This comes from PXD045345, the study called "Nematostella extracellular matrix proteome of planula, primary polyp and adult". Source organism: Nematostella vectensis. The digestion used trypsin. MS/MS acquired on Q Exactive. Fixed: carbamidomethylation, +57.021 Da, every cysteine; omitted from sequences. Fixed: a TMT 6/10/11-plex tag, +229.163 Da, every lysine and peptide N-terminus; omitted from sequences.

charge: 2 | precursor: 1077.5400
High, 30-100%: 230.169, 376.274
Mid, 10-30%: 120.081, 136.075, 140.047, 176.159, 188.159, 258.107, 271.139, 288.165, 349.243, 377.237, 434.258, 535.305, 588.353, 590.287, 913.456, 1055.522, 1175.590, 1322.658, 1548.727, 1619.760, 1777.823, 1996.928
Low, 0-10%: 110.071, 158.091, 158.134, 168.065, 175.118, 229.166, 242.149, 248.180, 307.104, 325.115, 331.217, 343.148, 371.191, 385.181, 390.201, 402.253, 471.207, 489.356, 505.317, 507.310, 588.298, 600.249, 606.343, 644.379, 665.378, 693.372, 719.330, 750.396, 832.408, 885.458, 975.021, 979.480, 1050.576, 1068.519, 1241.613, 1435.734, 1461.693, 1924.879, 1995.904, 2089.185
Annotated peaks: 175.118 -> y1 | 288.165 -> y2 | 590.287 -> y5 | 719.330 -> y6 | 832.408 -> y7 | 979.480 -> y8 | 1241.613 -> y10 | 1461.693 -> y12 | 1548.727 -> y13 | 1619.760 -> y14 | 1777.823 -> y16 | 377.237 -> b1 | 434.258 -> b2 | 535.305 -> b3 | 606.343 -> b4 | 693.372 -> b5 | 750.396 -> b6 | 913.456 -> b7 | 1175.590 -> b9 | 1322.658 -> b10 | 1435.734 -> b11 | 158.091 -> y1-17 | 271.139 -> y2-17 | 385.181 -> y3-17 | 349.243 -> a1 | 507.310 -> a3 | 665.378 -> a5 | 885.458 -> a7 | 1068.519 -> prec-18^2+ | 390.201 -> int(FIE) | 120.081 -> imm(F) | 136.075 -> imm(Y) | 230.169 -> tag ion
Candidate peptides: {"FGTASGYYVFIETSNP[Oxidation]R": "90%"}
PTMs: oxidation on P16; Bond coverage: 13 of 16; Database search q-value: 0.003; Source protein: Uncharacterized protein (NEMVEDRAFT_v1g198667, A7RL30); Order taken from the database: Y8-V9, T13-N15